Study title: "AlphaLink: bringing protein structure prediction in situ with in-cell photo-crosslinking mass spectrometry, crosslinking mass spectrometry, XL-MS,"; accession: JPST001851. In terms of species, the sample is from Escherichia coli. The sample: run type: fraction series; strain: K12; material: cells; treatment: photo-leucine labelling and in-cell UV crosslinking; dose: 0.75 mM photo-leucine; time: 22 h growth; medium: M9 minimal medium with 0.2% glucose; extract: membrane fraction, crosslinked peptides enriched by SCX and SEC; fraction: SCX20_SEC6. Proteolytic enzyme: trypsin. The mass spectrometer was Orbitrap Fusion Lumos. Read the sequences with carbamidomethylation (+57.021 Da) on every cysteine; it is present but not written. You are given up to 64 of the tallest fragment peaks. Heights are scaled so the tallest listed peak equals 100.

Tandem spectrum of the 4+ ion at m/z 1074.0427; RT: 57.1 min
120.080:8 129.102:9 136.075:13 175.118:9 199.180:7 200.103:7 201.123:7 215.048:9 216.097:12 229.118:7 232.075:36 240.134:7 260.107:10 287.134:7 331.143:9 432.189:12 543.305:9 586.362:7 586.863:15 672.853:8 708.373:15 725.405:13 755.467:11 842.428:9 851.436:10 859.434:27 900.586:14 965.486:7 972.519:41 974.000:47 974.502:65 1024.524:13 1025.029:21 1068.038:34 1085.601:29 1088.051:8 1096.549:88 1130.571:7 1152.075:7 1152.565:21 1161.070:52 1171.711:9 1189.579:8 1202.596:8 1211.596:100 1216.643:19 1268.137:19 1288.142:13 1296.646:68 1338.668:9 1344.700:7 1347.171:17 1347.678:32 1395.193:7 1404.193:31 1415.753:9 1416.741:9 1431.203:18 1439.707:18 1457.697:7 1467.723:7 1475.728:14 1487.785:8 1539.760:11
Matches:
1) ACVTADKIILMQAANTGLTEGSTPNGNDYDRDVVIISTLR (confident, 99%)
Mods: only the fixed ones | Molecular formula: C181H302N52O64S2 | Monoisotopic mass: 4292.1417 Da | Mass error: +0.0 ppm | Backbone bonds with an ion: 23 of 39 | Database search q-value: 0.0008 | Taxon: Escherichia coli | Observed mass: 4292.142 Da
Peaks accounted for:
m/z 136.075: imm(Y)
m/z 175.118: y1
m/z 200.103: internal QA
m/z 201.123: internal VT
m/z 216.097: internal NT
m/z 232.075: b2
m/z 260.107: internal CV
m/z 287.134: internal ANT
m/z 331.143: b3
m/z 432.189: b4
m/z 543.305: b10 2+
m/z 586.362: y10 2+
m/z 672.853: b12 2+
m/z 708.373: b13 2+
m/z 725.405: y12 2+
m/z 842.428: b16-H2O 2+
m/z 851.436: b16 2+
m/z 859.434: b8
m/z 900.586: y8
m/z 965.486: y17-NH3 2+
m/z 972.519: b9
m/z 974.000: y17 2+
m/z 974.502: y17 2+ isotope
m/z 1024.524: y18 2+
m/z 1025.029: y18 2+ isotope
m/z 1068.038: y19 2+
m/z 1085.601: b10
m/z 1096.549: y20 2+
m/z 1152.075: y21-H2O 2+
m/z 1152.565: y21-NH3 2+
m/z 1161.070: y21 2+
m/z 1171.711: y10
m/z 1202.596: y22-H2O 2+
m/z 1211.596: y22 2+
m/z 1216.643: b11
m/z 1268.137: y23 2+
m/z 1288.142: y24-NH3 2+
m/z 1296.646: y24 2+
m/z 1338.668: y25-NH3 2+
m/z 1344.700: b12
m/z 1347.171: y25 2+
m/z 1347.678: y25 2+ isotope
m/z 1395.193: y26-H2O 2+
m/z 1404.193: y26 2+
m/z 1431.203: y27-NH3 2+
m/z 1439.707: y27 2+